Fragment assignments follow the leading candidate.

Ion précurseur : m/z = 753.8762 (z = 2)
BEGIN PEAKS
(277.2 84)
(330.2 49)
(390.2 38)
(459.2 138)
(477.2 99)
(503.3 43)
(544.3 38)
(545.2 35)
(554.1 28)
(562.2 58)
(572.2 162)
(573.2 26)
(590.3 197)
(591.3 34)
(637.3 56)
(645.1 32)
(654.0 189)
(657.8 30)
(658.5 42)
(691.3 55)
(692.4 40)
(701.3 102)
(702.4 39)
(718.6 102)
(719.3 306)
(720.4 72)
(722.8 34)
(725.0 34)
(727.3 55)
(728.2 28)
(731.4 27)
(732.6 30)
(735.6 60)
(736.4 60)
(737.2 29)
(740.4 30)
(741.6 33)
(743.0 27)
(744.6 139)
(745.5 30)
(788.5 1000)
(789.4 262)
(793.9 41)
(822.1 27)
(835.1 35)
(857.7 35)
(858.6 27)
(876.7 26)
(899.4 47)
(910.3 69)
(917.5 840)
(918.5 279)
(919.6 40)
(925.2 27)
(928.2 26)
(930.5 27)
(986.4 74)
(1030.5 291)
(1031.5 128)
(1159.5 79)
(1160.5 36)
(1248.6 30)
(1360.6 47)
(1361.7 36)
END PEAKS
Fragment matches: b3-H2O = 330.2; b4-H2O = 459.2; b4 = 477.2; y4 = 503.3; a5 = 562.2; b5-H2O = 572.2; b5-H2O isotope = 573.2; b5 or y5 = 590.3; y11^2 = 654.0; b6-H2O = 701.3; b6-H2O isotope = 702.4; b6 = 719.3; b6 isotope = 720.4; parent-H2O^2 = 744.6; y7 = 788.5; y7 isotope = 789.4; y8 = 917.5; y8 isotope = 918.5; b9-H2O = 986.4; y9 = 1030.5; y9 isotope = 1031.5; y10 = 1159.5; y10 isotope = 1160.5
Assignment: EAFEIEPTSGWIK (99%)
Modified residues: none; Elemental formula: C70H103N15O22; Theoretical neutral mass: 1505.7402 Da; Backbone bonds with an ion: 6 of 12; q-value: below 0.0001; Neutral mass: 1505.738 Da; Order taken from the database: E1-A2, P7-S9, G10-K13

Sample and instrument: The sample was obtained from Magallana gigas. Digestion protease: trypsin. Fragment m/z values are accurate only to about 0.5.